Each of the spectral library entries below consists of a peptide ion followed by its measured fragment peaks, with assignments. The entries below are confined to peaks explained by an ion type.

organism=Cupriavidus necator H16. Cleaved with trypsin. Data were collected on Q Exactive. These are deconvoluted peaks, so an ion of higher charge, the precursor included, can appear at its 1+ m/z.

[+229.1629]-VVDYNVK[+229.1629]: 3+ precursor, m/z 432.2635
136.076 / 83% imm. Y; 230.171 / 53% cleaved tag; 301.245 / 11% a1; 329.241 / 31% b1; 359.251 / 2% y1-NH3; 376.277 / 100% y1
400.313 / 2% a2; 428.309 / 16% b2; 475.346 / 17% y2; 543.335 / 76% b3; 572.362 / 19% y3-NH3; 589.388 / 5% y3
678.404 / 4% a4; 706.398 / 14% b4; 735.424 / 2% y4-NH3; 792.446 / 3% a5; 820.441 / 10% b5
Est. probability: 99%

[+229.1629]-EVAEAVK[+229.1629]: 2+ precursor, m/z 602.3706
230.172 / 29% cleaved tag; 331.220 / 7% a1; 359.215 / 21% b1; 371.195 / 1% int(VAEA); 376.278 / 16% y1; 430.289 / 5% a2
458.284 / 9% b2; 475.347 / 7% y2; 529.321 / 7% b3; 546.384 / 9% y3; 630.369 / 3% a4; 658.364 / 13% b4
675.426 / 5% y4; 701.406 / 1% a5; 729.401 / 15% b5; 746.464 / 9% y5; 800.474 / 1% a6; 828.471 / 7% b6
845.534 / 7% y6; 1203.740 / 100% p
Est. probability: 99%

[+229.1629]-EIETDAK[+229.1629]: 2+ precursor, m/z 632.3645
230.171 / 67% cleaved tag; 331.221 / 7% a1; 359.214 / 18% b1; 376.277 / 24% y1; 444.303 / 4% a2; 447.314 / 25% y2
472.298 / 6% b2; 601.340 / 9% b3; 663.387 / 6% y4; 792.430 / 5% y5; 817.415 / 18% b5; 905.515 / 5% y6
1263.720 / 100% p
Est. probability: 98%

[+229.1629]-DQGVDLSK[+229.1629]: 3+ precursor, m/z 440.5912
158.093 / 5% int(QG-CO); 173.130 / 3% int(LS-CO); 183.114 / 4% int(LS-H2O); 186.088 / 3% int(QG); 201.125 / 27% int(LS); 230.172 / 53% cleaved tag
345.199 / 21% b1; 376.278 / 72% y1; 445.267 / 12% a2; 463.310 / 100% y2; 473.258 / 28% b2; 502.285 / 11% a3
513.253 / 9% b3-NH3; 530.280 / 91% b3; 576.395 / 18% y3; 601.353 / 15% a4; 629.347 / 12% b4; 673.410 / 5% y4-H2O
691.421 / 24% y4; 744.375 / 62% b5
Est. probability: 99%

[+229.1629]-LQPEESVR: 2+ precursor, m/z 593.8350
101.072 / 5% imm. Q; 102.056 / 5% imm. E; 112.088 / 4% imm. R-NH3; 158.093 / 18% y1-NH3; 175.120 / 27% y1; 230.172 / 47% cleaved tag
257.163 / 10% y2-NH3; 315.261 / 8% a1; 343.256 / 14% b1; 344.195 / 3% y3-NH3; 356.147 / 3% int(PEE); 361.221 / 8% y3
443.320 / 3% a2; 471.316 / 22% b2; 490.264 / 6% y4; 669.414 / 3% a4; 697.410 / 7% b4; 716.359 / 13% y6
826.458 / 6% b5; 844.418 / 6% y7; 895.475 / 3% b6-H2O; 913.485 / 6% b6; 1186.670 / 100% p
Est. probability: 99%

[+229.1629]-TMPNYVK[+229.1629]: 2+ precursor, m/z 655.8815
136.077 / 3% imm. Y; 230.172 / 55% cleaved tag; 303.225 / 10% a1; 331.220 / 29% b1; 343.145 / 1% int(MPN); 375.169 / 6% int(PNY)
376.278 / 30% y1; 434.266 / 9% a2; 444.250 / 3% b2-H2O; 462.261 / 21% b2; 474.237 / 1% int(PNYV); 475.346 / 9% y2
638.411 / 7% y3; 645.362 / 2% a4; 646.884 / 5% p-H2O²⁺; 647.376 / 4% p-NH3²⁺; 673.356 / 5% b4; 735.427 / 1% y4-NH3
752.453 / 4% y4; 808.424 / 6% a5; 832.479 / 1% y5-NH3; 836.420 / 7% b5; 849.506 / 33% y5; 907.494 / 2% a6
935.490 / 6% b6; 980.547 / 7% y6; 1310.761 / 100% p
Est. probability: 99%